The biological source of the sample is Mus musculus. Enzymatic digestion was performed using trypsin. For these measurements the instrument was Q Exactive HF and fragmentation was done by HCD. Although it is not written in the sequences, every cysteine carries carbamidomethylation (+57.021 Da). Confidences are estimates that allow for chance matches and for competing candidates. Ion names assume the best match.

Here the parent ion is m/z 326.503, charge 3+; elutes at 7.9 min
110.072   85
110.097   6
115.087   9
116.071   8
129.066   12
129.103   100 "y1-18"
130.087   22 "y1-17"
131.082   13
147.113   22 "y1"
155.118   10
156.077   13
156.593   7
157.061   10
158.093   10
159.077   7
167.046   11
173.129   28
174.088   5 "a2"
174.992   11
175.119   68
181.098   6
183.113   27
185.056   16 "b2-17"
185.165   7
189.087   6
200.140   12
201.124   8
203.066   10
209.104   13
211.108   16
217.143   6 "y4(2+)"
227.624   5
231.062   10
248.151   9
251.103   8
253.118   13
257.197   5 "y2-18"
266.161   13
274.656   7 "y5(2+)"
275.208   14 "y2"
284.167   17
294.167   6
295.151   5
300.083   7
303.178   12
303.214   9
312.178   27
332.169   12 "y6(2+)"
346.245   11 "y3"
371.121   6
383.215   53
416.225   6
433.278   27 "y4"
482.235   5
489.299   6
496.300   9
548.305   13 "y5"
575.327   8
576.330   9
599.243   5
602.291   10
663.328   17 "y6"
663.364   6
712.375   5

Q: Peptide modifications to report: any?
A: No, none to report.

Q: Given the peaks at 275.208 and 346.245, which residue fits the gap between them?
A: The match is alanine (A): gap 71.037, residue mass 71.037.

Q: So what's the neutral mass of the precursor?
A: Applying (m/z − 1.00728) × 3 yields 976.487 Da.

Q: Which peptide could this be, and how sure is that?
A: NSLDDSAKK
P(correct): 0.99

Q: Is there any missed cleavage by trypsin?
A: 1, C-terminal to K8.

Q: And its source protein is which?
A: Signal peptidase complex subunit 2 (Spcs2, Q9CYN2), residues 58 to 66.

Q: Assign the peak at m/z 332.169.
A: For m/z 332.169, the assignment is y6(2+): the last 6 residues (DDSAKK), charge 2+.